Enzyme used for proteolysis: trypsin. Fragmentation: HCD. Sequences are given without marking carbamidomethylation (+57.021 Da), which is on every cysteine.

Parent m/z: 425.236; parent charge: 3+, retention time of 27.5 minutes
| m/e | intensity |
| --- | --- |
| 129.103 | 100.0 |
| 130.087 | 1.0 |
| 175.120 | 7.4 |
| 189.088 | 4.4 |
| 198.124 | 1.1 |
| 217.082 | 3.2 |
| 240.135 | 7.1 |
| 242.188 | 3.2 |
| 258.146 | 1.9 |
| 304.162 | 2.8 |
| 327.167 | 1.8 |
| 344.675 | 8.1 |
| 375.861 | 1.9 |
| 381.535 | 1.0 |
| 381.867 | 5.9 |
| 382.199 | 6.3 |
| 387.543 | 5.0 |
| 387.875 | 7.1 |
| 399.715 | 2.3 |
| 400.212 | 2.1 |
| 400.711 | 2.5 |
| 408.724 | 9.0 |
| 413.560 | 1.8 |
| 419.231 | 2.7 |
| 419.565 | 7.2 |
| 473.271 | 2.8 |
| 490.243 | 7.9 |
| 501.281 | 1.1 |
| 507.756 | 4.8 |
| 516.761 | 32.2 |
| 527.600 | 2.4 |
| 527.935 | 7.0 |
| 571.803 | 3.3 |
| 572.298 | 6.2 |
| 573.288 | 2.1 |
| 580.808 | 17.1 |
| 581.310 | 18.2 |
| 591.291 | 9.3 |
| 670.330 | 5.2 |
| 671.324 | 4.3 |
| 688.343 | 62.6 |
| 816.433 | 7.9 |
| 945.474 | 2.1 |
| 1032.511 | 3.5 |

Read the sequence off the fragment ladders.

The precursor at m/z 425.236, charge 3+, has a neutral mass of 1272.686 Da.

y ladder, read from the C-terminal end, beginning with water plus a proton (19.018):
y1 175.120: +156.102 = R
y2 304.162: +129.042 = E
y3 490.243: +186.081 = W
y4 591.291: +101.048 = T
y5 688.343: +97.052 = P
y6 816.433: +128.090 = K
y7 945.474: +129.041 = E
y8 1032.511: +87.037 = S
From the last y ion up to MH+: 241.18 = possibly K + L/I

Reading, N- to C-terminus: [gap 241.18]SEKPTWER (unresolved stretches are given as masses).

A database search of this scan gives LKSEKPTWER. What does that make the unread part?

The gap of 241.18 is LK, calculated 241.179.
The peptide's calculated mass is 1272.683 Da.

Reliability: firm
What each peak is: 175.120 y1 | 189.088 int. SE-CO | 217.082 int. SE | 240.135 int. EK-H2O | 242.188 b2 | 258.146 int. EK | 304.162 y2 | 344.675 y5++ | 387.543 y9+++ | 387.875 y9+++ isotope | 399.715 y6-H2O++ | 400.212 y6-NH3++ | 408.724 y6++ | 419.231 parent-H2O+++ | 419.565 parent-NH3+++ | 473.271 int. KSEK | 490.243 y3 | 507.756 y8-H2O++ | 516.761 y8++ | 571.803 y9-H2O++ | 572.298 y9-NH3++ | 580.808 y9++ | 581.310 y9++ isotope | 591.291 y4 | 670.330 y5-H2O | 688.343 y5 | 816.433 y6 | 945.474 y7 | 1032.511 y8